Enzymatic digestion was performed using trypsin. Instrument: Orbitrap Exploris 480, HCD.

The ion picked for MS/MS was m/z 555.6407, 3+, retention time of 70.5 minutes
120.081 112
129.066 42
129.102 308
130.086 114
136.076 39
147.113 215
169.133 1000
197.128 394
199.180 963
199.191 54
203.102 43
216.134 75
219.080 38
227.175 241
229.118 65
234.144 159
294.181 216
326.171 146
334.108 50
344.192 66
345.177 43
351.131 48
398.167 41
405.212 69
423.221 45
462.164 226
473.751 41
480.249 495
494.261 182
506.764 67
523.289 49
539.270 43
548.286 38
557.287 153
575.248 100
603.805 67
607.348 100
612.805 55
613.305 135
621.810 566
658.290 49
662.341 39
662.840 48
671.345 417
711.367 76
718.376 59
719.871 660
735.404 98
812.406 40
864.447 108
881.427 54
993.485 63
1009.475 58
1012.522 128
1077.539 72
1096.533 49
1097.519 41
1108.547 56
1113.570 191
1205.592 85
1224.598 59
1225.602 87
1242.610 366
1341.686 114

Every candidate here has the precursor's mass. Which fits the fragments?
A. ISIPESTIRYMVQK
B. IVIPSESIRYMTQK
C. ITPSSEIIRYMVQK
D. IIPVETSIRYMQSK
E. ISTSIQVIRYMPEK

D fits best.

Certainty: near certain, 99%
Ion assignments: y1-H2O 129.102; y1-NH3 130.086; immonium Y 136.076; y1 147.113; internal PV-CO 169.133; internal PV 197.128; a2 199.180; y2-H2O 216.134; b2 227.175; internal VE 229.118; y2 234.144; internal PVE 326.171; y3-H2O 344.192; y3-NH3 345.177; y12+++ 480.249; y8++ 506.764; y9-H2O++ 548.286; y9++ 557.287; y10-H2O++ 612.805; y10++ 621.810; y11-H2O++ 662.341; y11-H2O++ isotope 662.840; y11++ 671.345; y12++ 719.871; y6 812.406; y8 1012.522; y9-NH3 1096.533; y9 1113.570; y10-H2O 1224.598; y10-H2O isotope 1225.602; y10 1242.610; y11 1341.686